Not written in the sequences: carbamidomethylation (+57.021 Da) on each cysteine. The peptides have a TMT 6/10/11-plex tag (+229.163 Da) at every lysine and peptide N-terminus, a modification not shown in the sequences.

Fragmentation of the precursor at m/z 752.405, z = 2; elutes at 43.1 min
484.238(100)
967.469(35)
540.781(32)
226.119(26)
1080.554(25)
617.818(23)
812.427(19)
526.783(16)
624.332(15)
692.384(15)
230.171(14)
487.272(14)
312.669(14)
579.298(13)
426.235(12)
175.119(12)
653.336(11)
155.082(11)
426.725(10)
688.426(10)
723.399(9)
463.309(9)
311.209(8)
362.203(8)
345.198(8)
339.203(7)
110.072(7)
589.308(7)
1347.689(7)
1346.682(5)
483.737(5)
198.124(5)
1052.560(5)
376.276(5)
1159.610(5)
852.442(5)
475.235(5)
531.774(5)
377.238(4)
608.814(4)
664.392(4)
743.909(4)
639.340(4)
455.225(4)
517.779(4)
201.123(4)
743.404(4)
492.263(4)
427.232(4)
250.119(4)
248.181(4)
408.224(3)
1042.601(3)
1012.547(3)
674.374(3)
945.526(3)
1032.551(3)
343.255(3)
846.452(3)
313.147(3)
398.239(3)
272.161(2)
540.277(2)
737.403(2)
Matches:
#1 DFSIPGVSPAER, 0.99
Modifications: only the fixed ones | Formula: C64[13C]4H107N16[15N]O21 | Share of listed intensity explained: 19% | Cleavages seen: 8 of 11 | From protein: Acyl-CoA dehydrogenase family member 11 (Acad11, B3DMA2) | Protein positions: 129-140 | Protein's organism: Rattus norvegicus | Measured neutral mass: 1502.795 Da
Annotation: 175.119 [y1], 230.171 [whole tag], 345.198 [b1], 455.225 [y4-NH3], 492.263 [b2], 579.298 [b3], 664.392 [a4], 674.374 [b4-H2O], 692.384 [b4], 743.404 [p-H2O²⁺], 743.909 [p-H2O²⁺ isotope], 812.427 [y8], 846.452 [b6], 945.526 [b7], 1012.547 [y10], 1032.551 [b8], 1159.610 [y11]

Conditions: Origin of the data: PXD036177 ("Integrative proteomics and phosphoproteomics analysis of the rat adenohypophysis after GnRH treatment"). The sample derives from Rattus norvegicus. Recorded for this sample: material: adenohypophysis; multiplexed conditions: negative control and GnRH (gonadorelin) treated. Protease: trypsin. MS instrument: Q Exactive HF | fragmentation: HCD.